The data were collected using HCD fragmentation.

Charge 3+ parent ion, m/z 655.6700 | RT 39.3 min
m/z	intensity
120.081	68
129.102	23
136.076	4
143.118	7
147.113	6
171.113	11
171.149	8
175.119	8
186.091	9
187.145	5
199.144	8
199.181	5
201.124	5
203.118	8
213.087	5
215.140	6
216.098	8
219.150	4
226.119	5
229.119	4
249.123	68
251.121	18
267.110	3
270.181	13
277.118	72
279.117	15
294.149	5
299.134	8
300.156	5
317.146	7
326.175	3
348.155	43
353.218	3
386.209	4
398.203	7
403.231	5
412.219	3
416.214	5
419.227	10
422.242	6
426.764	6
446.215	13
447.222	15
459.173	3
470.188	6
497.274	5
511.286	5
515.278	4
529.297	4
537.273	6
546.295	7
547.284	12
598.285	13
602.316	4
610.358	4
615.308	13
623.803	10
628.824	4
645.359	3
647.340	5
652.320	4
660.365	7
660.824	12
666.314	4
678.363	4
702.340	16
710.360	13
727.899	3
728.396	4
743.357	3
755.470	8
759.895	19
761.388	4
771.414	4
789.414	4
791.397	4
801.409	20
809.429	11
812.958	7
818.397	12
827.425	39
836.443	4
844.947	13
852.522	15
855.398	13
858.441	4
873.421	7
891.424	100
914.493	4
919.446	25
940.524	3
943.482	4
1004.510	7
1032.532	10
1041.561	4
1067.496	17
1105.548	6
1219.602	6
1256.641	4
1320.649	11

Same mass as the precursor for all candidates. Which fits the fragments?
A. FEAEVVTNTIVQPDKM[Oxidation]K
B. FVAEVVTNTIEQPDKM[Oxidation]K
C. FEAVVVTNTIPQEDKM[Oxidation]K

C, which is FEAVVVTNTIPQEDKM[Oxidation]K.

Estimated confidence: high, 99%
Explained peaks:
- 120.08: imm. F
- 129.10: y1-H2O
- 143.12: internal-AV-CO
- 147.11: y1
- 171.11: internal-AV
- 171.15: internal-VV-CO
- 187.15: internal-TI-CO
- 199.14: internal-VV
- 201.12: internal-VT
- 215.14: internal-TI
- 216.10: internal-TN
- 226.12: internal-PQ
- 249.12: a2
- 270.18: internal-AVV
- 277.12: b2
- 294.15: y2
- 299.13: internal-TNT-H2O
- 300.16: internal-EAV
- 317.15: internal-TNT
- 348.16: b3
- 416.21: internal-VTNT
- 419.23: a4
- 422.24: y3
- 446.22: y7++
- 447.22: b4
- 470.19: internal-PQED
- 537.27: y4
- 546.30: b5
- 598.29: internal-PQEDK
- 602.32: y5-CH4SO
- 628.82: y11-CH4SO++
- 645.36: b6
- 652.32: y11-NH3++
- 660.82: y11++
- 666.31: y5
- 678.36: y12-CH4SO++
- 710.36: y12++
- 727.90: y13-CH4SO++
- 728.40: b7-H2O
- 759.90: y13++
- 809.43: y14++
- 827.43: b15-H2O++
- 836.44: b15++
- 844.95: y15++
- 873.42: y7-H2O
- 891.42: y7
- 943.48: b9-H2O
- 1004.51: y8
- 1041.56: y9-CH4SO
- 1105.55: y9
- 1219.60: y10
- 1256.64: y11-CH4SO
- 1320.65: y11